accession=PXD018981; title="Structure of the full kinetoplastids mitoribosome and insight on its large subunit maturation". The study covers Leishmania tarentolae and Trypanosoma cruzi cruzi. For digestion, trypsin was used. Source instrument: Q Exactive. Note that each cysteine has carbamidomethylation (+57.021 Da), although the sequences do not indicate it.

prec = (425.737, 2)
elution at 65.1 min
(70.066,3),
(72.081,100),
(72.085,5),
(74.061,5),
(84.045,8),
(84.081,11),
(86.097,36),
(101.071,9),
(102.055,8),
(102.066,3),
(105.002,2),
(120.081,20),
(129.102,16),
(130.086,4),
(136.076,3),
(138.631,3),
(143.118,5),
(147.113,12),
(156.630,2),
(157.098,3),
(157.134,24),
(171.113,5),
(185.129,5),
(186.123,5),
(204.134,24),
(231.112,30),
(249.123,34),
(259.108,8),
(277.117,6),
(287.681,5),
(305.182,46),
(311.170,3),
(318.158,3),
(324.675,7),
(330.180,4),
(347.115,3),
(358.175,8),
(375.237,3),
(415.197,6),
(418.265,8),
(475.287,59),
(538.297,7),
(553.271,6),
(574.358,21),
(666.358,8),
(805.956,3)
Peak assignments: imm. V (72.081); imm. T (74.061); imm. E-H2O (84.045); imm. K-NH3 (84.081); imm. L/I (86.097); a1 (102.055); imm. F (120.081); y1-H2O (129.102); y1-NH3 (130.086); int. GI-CO (143.118); y1 (147.113); int. VG (157.098); int. GI (171.113); y2-H2O (186.123); y2 (204.134); a2 (249.123); b2-H2O (259.108); b2 (277.117); y6 2+ (287.681); y3 (305.182); b3-H2O (358.175); b4-H2O (415.197); y4 (418.265); y5 (475.287); y6 (574.358)
Likeliest peptide: EFVGITGK (0.99)
Modifications: none | Chemical formula: C39H63N9O12 | Bonds covered: 6 of 7 | Measured neutral mass: 849.459 Da